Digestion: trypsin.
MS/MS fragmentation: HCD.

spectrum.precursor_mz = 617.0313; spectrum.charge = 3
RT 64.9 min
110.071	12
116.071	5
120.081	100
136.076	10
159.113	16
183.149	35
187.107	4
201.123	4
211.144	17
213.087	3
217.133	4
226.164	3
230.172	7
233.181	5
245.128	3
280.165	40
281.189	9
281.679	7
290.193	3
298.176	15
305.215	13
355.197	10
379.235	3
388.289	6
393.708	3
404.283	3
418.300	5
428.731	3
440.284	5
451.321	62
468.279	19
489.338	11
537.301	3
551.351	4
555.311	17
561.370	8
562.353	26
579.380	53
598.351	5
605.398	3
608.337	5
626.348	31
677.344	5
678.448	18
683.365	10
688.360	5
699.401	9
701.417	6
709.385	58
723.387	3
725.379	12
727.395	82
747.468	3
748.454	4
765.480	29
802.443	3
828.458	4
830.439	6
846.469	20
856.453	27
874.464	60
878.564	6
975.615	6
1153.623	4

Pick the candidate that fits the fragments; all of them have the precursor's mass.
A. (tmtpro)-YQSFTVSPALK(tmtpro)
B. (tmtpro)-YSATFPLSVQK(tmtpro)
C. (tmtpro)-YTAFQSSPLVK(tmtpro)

Answer: B
The counts of b and y ions that match are 5 for A, 13 for B and 3 for C.

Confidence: 0.99
Peak annotations: {"120.081": "Imm-F", "136.076": "Imm-Y", "159.113": "internal-SV-CO", "183.149": "internal-PL-CO", "187.107": "internal-SV", "201.123": "internal-LS", "211.144": "internal-PL", "217.133": "internal-FP-CO", "226.164": "y1++", "245.128": "internal-FP", "280.165": "internal-PLS-H2O", "281.679": "y2-NH3++", "290.193": "y2++", "298.176": "internal-PLS", "305.215": "tag ion", "440.284": "a1", "451.321": "y1", "468.279": "b1", "537.301": "b2-H2O", "555.311": "b2", "561.370": "y2-H2O", "562.353": "y2-NH3", "579.380": "y2", "598.351": "a3", "608.337": "b3-H2O", "626.348": "b3", "678.448": "y3", "699.401": "a4", "709.385": "b4-H2O", "727.395": "b4", "747.468": "y4-H2O", "748.454": "y4-NH3", "765.480": "y4", "846.469": "a5", "856.453": "b5-H2O", "874.464": "b5", "878.564": "y5", "975.615": "y6", "1153.623": "b8-H2O"}